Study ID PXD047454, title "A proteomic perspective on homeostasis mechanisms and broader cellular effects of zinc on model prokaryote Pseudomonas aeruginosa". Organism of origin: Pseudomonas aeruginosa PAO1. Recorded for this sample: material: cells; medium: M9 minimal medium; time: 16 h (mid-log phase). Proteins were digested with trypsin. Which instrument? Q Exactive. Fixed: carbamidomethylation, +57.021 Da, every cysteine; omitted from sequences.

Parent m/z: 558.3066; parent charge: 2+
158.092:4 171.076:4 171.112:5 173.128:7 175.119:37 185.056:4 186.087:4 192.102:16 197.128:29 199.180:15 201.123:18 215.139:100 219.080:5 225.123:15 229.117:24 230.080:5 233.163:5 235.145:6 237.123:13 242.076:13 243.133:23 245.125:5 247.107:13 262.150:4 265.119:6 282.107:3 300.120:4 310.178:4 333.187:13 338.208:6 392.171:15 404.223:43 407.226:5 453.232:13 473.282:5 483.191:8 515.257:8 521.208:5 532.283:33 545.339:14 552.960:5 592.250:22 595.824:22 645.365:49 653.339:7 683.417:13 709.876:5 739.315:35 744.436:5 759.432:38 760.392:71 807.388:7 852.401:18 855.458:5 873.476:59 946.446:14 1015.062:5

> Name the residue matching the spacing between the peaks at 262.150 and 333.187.
The gap equals 71.037 and corresponds to alanine (A), which has a residue mass of 71.037.

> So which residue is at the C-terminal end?
Arginine (R).

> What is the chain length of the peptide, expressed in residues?
A total of 10 residues.

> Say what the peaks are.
[(175.119, "y1"), (262.150, "y2"), (333.187, "y3"), (404.223, "y4"), (532.283, "y5"), (645.365, "y6"), (760.392, "y7"), (873.476, "y8"), (243.133, "b2"), (158.092, "y1-NH3"), (245.125, "y2-NH3"), (515.257, "y5-NH3"), (855.458, "y8-H2O"), (225.123, "b2-H2O"), (338.208, "b3-H2O"), (453.232, "b4-H2O"), (215.139, "a2"), (201.123, "internal LD-CO"), (229.117, "internal LD")]

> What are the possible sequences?
EILDLQAASR, secure, 99%
Probably mixed in: YTLFAEGCR, 2+, precursor 558.76. Ions: b2 265.119, y3 392.171, y4 521.208, y5 592.250, y6 739.315, y7 852.401